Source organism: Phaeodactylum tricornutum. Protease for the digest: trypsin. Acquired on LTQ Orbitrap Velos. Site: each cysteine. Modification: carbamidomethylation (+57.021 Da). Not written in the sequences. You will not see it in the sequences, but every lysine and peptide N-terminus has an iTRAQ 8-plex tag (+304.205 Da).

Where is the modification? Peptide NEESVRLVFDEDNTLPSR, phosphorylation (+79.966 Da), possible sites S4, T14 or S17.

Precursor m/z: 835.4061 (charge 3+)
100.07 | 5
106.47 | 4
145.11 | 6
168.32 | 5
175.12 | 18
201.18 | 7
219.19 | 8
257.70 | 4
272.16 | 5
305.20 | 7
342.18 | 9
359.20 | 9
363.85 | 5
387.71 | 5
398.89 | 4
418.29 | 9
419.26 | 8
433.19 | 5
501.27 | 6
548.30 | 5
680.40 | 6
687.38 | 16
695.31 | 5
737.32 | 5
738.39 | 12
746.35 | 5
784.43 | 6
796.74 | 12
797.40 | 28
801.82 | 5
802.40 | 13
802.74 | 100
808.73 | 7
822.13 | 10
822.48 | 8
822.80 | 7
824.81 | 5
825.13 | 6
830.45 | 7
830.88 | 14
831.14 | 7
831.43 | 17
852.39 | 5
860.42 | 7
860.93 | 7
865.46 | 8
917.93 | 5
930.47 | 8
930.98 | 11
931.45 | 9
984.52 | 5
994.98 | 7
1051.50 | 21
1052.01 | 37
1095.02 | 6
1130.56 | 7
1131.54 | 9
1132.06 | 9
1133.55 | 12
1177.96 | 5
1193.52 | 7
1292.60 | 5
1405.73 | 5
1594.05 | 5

Supporting ion data: y6 at 687.38, y7 at 802.40 and y8 at 931.45. Fit: S4, not T14. Looking at y6 at 687.38, y7 at 802.40 and y8 at 931.45, the match is with S4, not with S17. The site is S4, and the peptide is written NEES(+79.97)VRLVFDEDNTLPSR.

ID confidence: high
Matched peaks: 175.12 [y1]; 342.18 [y3-17]; 359.20 [y3]; 419.26 [b1]; 501.27 [b6-98^2]; 548.30 [b2]; 687.38 [y6]; 738.39 [b10-98^2]; 746.35 [b4-98]; 802.40 [y7]; 802.74 [precursor-98^3]; 860.42 [b12-98^2]; 865.46 [y15-98^2]; 931.45 [y8]; 1193.52 [y10]; 1292.60 [y11]